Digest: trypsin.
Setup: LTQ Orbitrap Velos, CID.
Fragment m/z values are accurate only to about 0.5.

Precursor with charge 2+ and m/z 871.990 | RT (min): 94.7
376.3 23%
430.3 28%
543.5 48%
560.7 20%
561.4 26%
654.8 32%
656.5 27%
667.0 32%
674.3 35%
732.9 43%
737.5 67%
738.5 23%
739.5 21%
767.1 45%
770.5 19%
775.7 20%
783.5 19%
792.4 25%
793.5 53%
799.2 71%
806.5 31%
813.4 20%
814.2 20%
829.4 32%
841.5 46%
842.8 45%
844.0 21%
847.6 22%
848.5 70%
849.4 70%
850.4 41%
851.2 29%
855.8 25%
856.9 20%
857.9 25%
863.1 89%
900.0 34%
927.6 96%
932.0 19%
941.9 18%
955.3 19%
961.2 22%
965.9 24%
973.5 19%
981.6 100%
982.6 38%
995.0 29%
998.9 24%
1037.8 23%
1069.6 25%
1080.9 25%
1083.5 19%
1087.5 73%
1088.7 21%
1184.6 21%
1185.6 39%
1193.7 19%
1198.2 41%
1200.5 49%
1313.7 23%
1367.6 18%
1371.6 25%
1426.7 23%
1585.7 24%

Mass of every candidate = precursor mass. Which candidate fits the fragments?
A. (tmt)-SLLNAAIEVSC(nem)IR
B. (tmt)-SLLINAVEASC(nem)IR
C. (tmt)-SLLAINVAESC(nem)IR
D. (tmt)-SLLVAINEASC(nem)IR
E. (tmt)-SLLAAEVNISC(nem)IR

B
Count the b and y ions that match: 6 for A, 12 for B, 6 for C, 7 for D and 6 for E.

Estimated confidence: 99%
Annotation:
- 430.3: b2
- 543.5: b3
- 656.5: b4
- 674.3: y5
- 770.5: b5
- 841.5: b6
- 863.1: precursor-H2O^2+
- 973.5: y8
- 1069.6: b8
- 1087.5: y9
- 1088.7: y9 13C
- 1200.5: y10
- 1313.7: y11
- 1426.7: y12